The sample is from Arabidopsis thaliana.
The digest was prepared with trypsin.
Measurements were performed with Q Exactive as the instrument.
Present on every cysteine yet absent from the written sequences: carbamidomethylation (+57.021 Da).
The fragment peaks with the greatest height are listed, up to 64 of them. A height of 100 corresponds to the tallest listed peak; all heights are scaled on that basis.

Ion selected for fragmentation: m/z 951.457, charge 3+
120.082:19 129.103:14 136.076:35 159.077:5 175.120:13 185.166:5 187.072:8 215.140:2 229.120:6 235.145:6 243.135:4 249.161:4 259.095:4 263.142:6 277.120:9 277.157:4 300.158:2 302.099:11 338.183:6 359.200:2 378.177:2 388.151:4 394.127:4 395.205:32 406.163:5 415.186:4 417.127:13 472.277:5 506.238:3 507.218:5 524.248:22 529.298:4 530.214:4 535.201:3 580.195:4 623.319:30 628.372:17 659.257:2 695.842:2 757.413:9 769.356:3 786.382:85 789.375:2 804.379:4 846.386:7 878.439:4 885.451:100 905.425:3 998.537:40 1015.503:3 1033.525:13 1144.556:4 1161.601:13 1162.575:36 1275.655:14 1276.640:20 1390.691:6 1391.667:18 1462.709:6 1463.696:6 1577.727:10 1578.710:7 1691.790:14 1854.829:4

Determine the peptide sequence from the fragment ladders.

The precursor m/z of 951.457 at charge 3+ translates to a neutral mass of 2851.349 Da.

From a start of water plus a proton (19.018), the y ions read from the C-terminal end:
y1 175.120: +156.102 = R
y2 338.183: +163.063 = Y
y3 395.205: +57.022 = G
y4 524.248: +129.043 = E
y5 623.319: +99.071 = V
y6 786.382: +163.063 = Y
y7 885.451: +99.069 = V
y8 998.537: +113.086 = L/I
y9 1161.601: +163.064 = Y
y10 1276.640: +115.039 = D
y11 1391.667: +115.027 = D
y12 1462.709: +71.042 = A
y13 1577.727: +115.018 = D
From the last y ion to the intact peptide (MH+): 1274.63 = unidentified residues

Stepping through the b ions from the N-terminus, beginning from a proton (1.007):
b? 359.200: +358.193 = unidentified residues
b? 472.277: +113.077 = L/I
b? 529.298: +57.021 = G
b? 628.372: +99.074 = V
b? 757.413: +129.041 = E
b? 1033.525: +276.112 = a mass that would fit E + F
b? 1162.575: +129.050 = E
b? 1275.655: +113.080 = L/I
b? 1390.691: +115.036 = D
b? 1691.790: +301.099 = a mass that would fit D + W

Sequence with mass gaps: [358.193]LGVE[276.112]ELDADDYLVYVEGYR. Mass does not tell L from I, so L stands for either.

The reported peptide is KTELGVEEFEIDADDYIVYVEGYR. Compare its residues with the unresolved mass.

- KTE: calculated 358.185, observed 358.193
- EF: calculated 276.111, observed 276.112
Its calculated mass is 2851.344 Da, and the precursor gives 2851.349.

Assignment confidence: 99%
Fragment matches:
mz,ion
120.08,F immonium
136.08,Y immonium
159.08,DA-CO internal
175.12,y1
187.07,DA internal
215.14,EL-CO internal
229.12,VE internal
235.15,VY-CO internal
243.14,EL internal
249.16,YI-CO internal
259.10,EE internal
263.14,VY internal
277.12,EF internal
277.16,YI internal
300.16,ELG internal
302.10,DAD internal
338.18,y2
359.20,b3
378.18,y3-NH3
388.15,EEF-H2O internal
394.13,DDY internal
395.21,y3
406.16,EEF internal
415.19,GVEE internal
417.13,DADD internal
472.28,b4
506.24,y4-H2O
507.22,y4-NH3
524.25,y4
529.30,b5
623.32,y5
628.37,b6
695.84,b12(2+)
757.41,b7
769.36,y6-NH3
786.38,y6
789.38,y13(2+)
846.39,b15(2+)
885.45,y7
998.54,y8
1015.50,b9-H2O
1033.53,b9
1144.56,b10-H2O
1161.60,y9
1162.58,b10
1275.66,b11
1276.64,y10
1390.69,b12
1391.67,y11
1462.71,y12
1577.73,y13
1691.79,b15
1854.83,b16